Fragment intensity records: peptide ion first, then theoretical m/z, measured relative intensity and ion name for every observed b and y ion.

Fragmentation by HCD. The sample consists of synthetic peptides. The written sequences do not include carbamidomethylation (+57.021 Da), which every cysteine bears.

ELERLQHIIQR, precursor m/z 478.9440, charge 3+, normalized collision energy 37
m/z 1019.563; height 1; label b8
m/z 906.479; height 10; label b7
m/z 794.463; height 5; label y6
m/z 769.420; height 37; label b6
m/z 666.405; height 29; label y5
m/z 653.391; height 19; label y10²⁺
m/z 641.362; height 10; label b5
m/z 596.849; height 32; label y9²⁺
m/z 566.827; height 1; label b9²⁺
m/z 532.328; height 10; label y8²⁺
m/z 529.346; height 76; label y4
m/z 528.278; height 12; label b4
m/z 453.743; height 6; label b7²⁺
m/z 416.262; height 100; label y3
m/z 333.706; height 13; label y5²⁺
m/z 303.178; height 20; label y2
m/z 265.176; height 1; label y4²⁺
m/z 243.134; height 4; label b2
m/z 175.119; height 44; label y1

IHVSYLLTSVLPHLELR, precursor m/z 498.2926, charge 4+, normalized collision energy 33
m/z 1063.626; height 3; label y9
m/z 976.594; height 5; label y8
m/z 877.525; height 15; label y7
m/z 826.482; height 4; label b7
m/z 764.441; height 100; label y6
m/z 713.398; height 38; label b6
m/z 667.389; height 11; label y5
m/z 639.382; height 1; label y11²⁺
m/z 600.314; height 24; label b5
m/z 582.840; height 12; label y10²⁺
m/z 532.317; height 10; label y9²⁺
m/z 530.330; height 15; label y4
m/z 488.801; height 5; label y8²⁺
m/z 464.269; height 1; label b8²⁺
m/z 439.266; height 12; label y7²⁺
m/z 437.251; height 5; label b4
m/z 417.246; height 6; label y3
m/z 382.724; height 49; label y6²⁺
m/z 357.203; height 1; label b6²⁺
m/z 350.219; height 13; label b3
m/z 334.198; height 20; label y5²⁺
m/z 288.203; height 12; label y2
m/z 251.150; height 18; label b2
m/z 175.119; height 4; label y1

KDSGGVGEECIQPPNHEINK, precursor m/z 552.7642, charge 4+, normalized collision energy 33
m/z 1076.548; height 4; label y9
m/z 1019.410; height 5; label b10
m/z 948.490; height 96; label y8
m/z 859.379; height 13; label b9
m/z 851.437; height 18; label y7
m/z 804.378; height 5; label y13²⁺
m/z 754.384; height 6; label y6
m/z 739.856; height 13; label y12²⁺
m/z 730.337; height 36; label b8
m/z 675.335; height 25; label y11²⁺
m/z 640.341; height 6; label y5
m/z 601.294; height 35; label b7
m/z 595.320; height 9; label y10²⁺
m/z 544.273; height 60; label b6
m/z 538.778; height 8; label y9²⁺
m/z 503.282; height 4; label y4
m/z 474.749; height 100; label y8²⁺
m/z 450.559; height 5; label y11³⁺
m/z 445.204; height 45; label b5
m/z 426.222; height 10; label y7²⁺
m/z 388.183; height 4; label b4
m/z 374.240; height 4; label y3
m/z 331.161; height 2; label b3
m/z 301.151; height 14; label b7²⁺
m/z 261.156; height 12; label y2
m/z 244.129; height 13; label b2
m/z 223.106; height 3; label b5²⁺
m/z 147.113; height 18; label y1

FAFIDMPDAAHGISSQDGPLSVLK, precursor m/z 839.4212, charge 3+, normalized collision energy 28
m/z 1300.711; height 14; label y13
m/z 1185.575; height 16; label b23²⁺
m/z 1149.575; height 27; label y22²⁺
m/z 1130.605; height 15; label y11
m/z 1076.041; height 27; label y21²⁺
m/z 1043.573; height 7; label y10
m/z 1019.499; height 94; label y20²⁺
m/z 961.986; height 32; label y19²⁺
m/z 896.465; height 97; label y18²⁺
m/z 725.333; height 5; label b6
m/z 719.388; height 13; label y14²⁺
m/z 713.456; height 28; label y7
m/z 594.292; height 16; label b5
m/z 479.265; height 12; label b4
m/z 446.297; height 6; label y4
m/z 366.181; height 96; label b3
m/z 359.265; height 5; label y3
m/z 260.197; height 12; label y2
m/z 219.113; height 100; label b2
m/z 147.113; height 11; label y1

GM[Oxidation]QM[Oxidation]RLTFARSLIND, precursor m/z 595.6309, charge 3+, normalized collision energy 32
m/z 1036.542; height 16; label y9
m/z 935.495; height 32; label y8
m/z 826.424; height 35; label b14²⁺
m/z 790.914; height 32; label y13²⁺
m/z 788.426; height 16; label y7
m/z 769.403; height 91; label b13²⁺
m/z 726.885; height 17; label y12²⁺
m/z 712.860; height 100; label b12²⁺
m/z 656.318; height 26; label b11²⁺
m/z 575.317; height 9; label y10²⁺
m/z 425.699; height 11; label b7²⁺
m/z 361.172; height 40; label y3
m/z 318.633; height 20; label b5²⁺
m/z 248.088; height 55; label y2
m/z 205.064; height 19; label b2
m/z 134.045; height 70; label y1

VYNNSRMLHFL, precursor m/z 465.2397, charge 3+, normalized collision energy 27
m/z 978.483; height 3; label b8
m/z 647.822; height 100; label y10²⁺
m/z 566.290; height 80; label y9²⁺
m/z 558.274; height 9; label b9²⁺
m/z 416.229; height 6; label y3
m/z 279.170; height 16; label y2
m/z 263.139; height 6; label b2
m/z 132.102; height 16; label y1